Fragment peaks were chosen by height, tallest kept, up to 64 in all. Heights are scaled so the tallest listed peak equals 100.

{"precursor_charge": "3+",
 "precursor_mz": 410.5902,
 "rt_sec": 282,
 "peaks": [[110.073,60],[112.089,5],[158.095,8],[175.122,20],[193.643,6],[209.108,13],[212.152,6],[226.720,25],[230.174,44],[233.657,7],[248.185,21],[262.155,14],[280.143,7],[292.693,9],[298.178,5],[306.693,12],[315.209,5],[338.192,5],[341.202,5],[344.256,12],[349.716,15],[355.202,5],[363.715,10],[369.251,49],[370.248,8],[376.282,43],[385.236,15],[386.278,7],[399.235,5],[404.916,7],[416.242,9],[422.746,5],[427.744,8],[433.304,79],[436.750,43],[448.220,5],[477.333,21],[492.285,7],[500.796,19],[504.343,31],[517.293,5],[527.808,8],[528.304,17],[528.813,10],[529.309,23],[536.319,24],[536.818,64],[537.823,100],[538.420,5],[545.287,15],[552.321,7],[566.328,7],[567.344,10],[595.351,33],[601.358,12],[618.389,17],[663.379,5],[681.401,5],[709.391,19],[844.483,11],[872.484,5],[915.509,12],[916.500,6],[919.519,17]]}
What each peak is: 376.282 y1, 433.304 y2, 504.343 y3, 618.389 y4, 844.483 y6, 422.746 y6²⁺, 386.278 b1, 193.643 b1²⁺, 306.693 b3²⁺, 363.715 b4²⁺, 399.235 b5²⁺, 427.744 b6²⁺, 601.358 y4-NH3, 233.657 b2-NH3²⁺, 595.351 b3-NH3, 298.178 b3-NH3²⁺, 709.391 b4-NH3, 355.202 b4-NH3²⁺, 404.916 p-NH3³⁺, 112.089 R-NH3 immonium, 230.174 intact tag
Candidates, best first: {"[TMT6plex]-RPENAGK[TMT6plex]": "99%"}
Modified residues: a TMT 6/10/11-plex tag on the N-terminus and a TMT 6/10/11-plex tag on K7 | Chemical formula: C47[13C]8H94N14[15N]2O15 | Monoisotopic mass: 1228.7294 Da | Explained intensity: 33% | Bonds covered: 5 of 6 | Order not shown by the fragments: P2-E3

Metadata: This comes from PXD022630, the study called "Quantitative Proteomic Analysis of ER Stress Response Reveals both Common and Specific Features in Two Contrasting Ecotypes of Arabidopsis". Sample: Arabidopsis thaliana. The proteins had been digested by trypsin. Mass spectrometer: Q Exactive. Fragmentation method: HCD.